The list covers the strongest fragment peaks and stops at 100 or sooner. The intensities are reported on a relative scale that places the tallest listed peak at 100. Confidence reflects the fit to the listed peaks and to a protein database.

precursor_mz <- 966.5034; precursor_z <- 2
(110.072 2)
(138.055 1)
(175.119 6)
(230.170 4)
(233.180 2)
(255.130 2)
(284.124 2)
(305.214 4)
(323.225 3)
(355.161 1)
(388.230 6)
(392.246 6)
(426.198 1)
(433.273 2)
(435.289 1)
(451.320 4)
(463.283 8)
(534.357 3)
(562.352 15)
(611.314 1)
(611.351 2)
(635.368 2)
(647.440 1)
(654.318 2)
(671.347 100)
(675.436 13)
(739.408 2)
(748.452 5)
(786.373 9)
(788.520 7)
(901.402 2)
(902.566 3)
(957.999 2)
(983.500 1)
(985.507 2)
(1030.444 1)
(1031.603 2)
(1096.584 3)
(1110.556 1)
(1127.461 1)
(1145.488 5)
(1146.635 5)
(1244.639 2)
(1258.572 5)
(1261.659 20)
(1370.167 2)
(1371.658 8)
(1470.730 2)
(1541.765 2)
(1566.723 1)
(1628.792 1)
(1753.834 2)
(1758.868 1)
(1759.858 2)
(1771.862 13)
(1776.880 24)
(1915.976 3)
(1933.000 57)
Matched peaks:
m/z 175.12: y1
m/z 284.12: int PGE
m/z 305.21: intact tag
m/z 355.16: int PGEA
m/z 388.23: y4
m/z 392.25: b1
m/z 426.20: int PGEAA
m/z 435.29: a2
m/z 463.28: b2
m/z 534.36: a3
m/z 562.35: b3
m/z 647.44: a4
m/z 654.32: y7-NH3
m/z 671.35: y7
m/z 675.44: b4
m/z 786.37: y8
m/z 788.52: b5
m/z 901.40: y9
m/z 902.57: b6
m/z 1030.44: y10
m/z 1031.60: b7
m/z 1127.46: y11-NH3
m/z 1146.64: b8
m/z 1244.64: b9-NH3
m/z 1261.66: b9
Assignment: [TMTpro]-SAVLLNEDDPGEAAAR, probability 99%
Elemental formula: C75[13C]7H135N21[15N]2O30
Monoisotopic mass: 1930.9921 Da
Explained intensity: 57%
Backbone bonds with an ion: 11 of 15
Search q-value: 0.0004
Protein match: Nuclear pore complex protein (NUP107, A0A9F2KUB7)
Organism: Python bivittatus
Neutral mass: 1930.992 Da

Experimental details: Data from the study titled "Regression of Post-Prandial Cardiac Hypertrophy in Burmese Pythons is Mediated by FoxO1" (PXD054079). The biological material was derived from Python bivittatus. Conditions of this sample: material: heart ventricle tissue; mixed: pooled feeding timepoints (TMT multiplex). The proteins were cleaved with trypsin. The data come from Q Exactive HF-X. Fragment m/z values are singly charged equivalents where a charge could be assigned, and as recorded otherwise.